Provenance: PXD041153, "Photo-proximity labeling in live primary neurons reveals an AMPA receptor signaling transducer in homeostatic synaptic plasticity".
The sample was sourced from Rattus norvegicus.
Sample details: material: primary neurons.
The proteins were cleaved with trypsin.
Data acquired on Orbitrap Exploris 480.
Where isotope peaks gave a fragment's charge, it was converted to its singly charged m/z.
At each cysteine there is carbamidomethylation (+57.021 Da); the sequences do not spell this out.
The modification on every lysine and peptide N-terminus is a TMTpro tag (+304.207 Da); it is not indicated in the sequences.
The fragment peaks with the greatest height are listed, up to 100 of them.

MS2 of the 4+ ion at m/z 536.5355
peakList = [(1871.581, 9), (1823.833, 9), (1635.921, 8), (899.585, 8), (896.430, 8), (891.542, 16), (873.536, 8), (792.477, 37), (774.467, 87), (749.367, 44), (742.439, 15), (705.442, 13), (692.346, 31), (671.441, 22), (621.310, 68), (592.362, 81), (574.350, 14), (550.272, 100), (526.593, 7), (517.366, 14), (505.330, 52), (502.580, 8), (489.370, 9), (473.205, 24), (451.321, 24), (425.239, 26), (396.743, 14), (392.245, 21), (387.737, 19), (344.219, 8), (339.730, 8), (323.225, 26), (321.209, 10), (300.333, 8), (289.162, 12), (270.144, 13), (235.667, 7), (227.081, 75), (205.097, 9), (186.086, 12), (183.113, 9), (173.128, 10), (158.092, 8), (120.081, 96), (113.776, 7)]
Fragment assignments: 289.162: y(3) +GGR; 550.272: y(6) +GGF; 621.310: y(7) +A; 692.346: y(8) +A; 749.367: y(9) +G; 896.430: y(10) +F; 392.245: b(1) +S; 505.330: b(2) +I; 592.362: b(3) +S; 705.442: b(4) +I; 792.477: b(5) +S; 891.542: b(6) +V; 158.092: y(1)-NH3; 574.350: b(3)-H2O; 774.467: b(5)-H2O; 873.536: b(6)-H2O; 186.086: int AGG; 205.097: int GF; 120.081: immonium F
Interpretation: SISISVAGGGGGFGAAGGFGGR, 0.99
Modifications: only the fixed ones
Theoretical neutral mass: 2142.1143 Da
Intensity explained: 64%
Bond coverage: 12 of 21
Source protein: Keratin, type II cytoskeletal 2 epidermal (KRT2, P35908)
Protein's organism: Homo sapiens
Measured neutral mass: 2142.113 Da
Residues the ladder does not order: A7-G12, G17-F19, G20-R22